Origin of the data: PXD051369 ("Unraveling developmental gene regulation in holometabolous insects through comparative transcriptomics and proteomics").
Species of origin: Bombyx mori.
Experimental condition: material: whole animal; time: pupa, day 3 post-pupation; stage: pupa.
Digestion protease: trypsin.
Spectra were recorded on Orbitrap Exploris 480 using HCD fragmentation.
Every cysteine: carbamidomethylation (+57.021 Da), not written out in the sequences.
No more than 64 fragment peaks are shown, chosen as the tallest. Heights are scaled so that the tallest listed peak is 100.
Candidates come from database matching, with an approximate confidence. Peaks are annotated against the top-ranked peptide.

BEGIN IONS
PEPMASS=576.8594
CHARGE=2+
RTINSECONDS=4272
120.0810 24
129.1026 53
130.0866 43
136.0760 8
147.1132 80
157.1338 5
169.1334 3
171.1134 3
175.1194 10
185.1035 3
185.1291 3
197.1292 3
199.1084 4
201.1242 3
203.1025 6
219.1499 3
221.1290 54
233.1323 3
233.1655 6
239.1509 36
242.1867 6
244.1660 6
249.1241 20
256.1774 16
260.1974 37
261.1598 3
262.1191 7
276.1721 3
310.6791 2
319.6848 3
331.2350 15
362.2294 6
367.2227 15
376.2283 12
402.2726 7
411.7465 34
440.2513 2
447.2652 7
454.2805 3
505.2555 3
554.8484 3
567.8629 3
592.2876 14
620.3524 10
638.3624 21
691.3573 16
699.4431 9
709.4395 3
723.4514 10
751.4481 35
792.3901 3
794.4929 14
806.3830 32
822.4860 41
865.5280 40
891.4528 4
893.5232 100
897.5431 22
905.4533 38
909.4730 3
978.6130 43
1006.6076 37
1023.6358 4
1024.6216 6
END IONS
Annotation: 893.5232 = b9+ | 147.1132 = y1+ | 129.1026 = y1-H2O+ | 130.0866 = y1-NH3+ | 978.6130 = a10+ | 822.4860 = b8+ | 865.5280 = a9+ | 1006.6076 = b10+ | 260.1974 = y2+ | 239.1509 = b2-NH3+ | 751.4481 = b7+ | 411.7465 = b8++ | 897.5431 = y9+ | 638.3624 = b6+ | 256.1774 = b2+ | 367.2227 = b7-H2O++ | 331.2350 = y3+ | 794.4929 = a8+ | 376.2283 = b7++ | 620.3524 = b6-H2O+ | 723.4514 = a7+ | 699.4431 = y7+ | 402.2726 = y4+ | 447.2652 = b9++ | 242.1867 = y2-H2O+ | 157.1338 = internal LA-CO | 199.1084 = internal PT | 454.2805 = b4+ | 185.1291 = internal LA | 201.1242 = internal SL | 276.1721 = b5++ | 319.6848 = b6++ | 171.1134 = internal PT-CO | 440.2513 = internal PSLAA | 310.6791 = b6-H2O++
Rank 1: VRPTPSLAALK
Certainty: 0.99
Error: +1.4 ppm
Matched intensity: 72%
Bond coverage: 8 of 10
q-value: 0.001
Neutral mass: 1151.704 Da
Residues the ladder does not order: V1-R2, P3-T4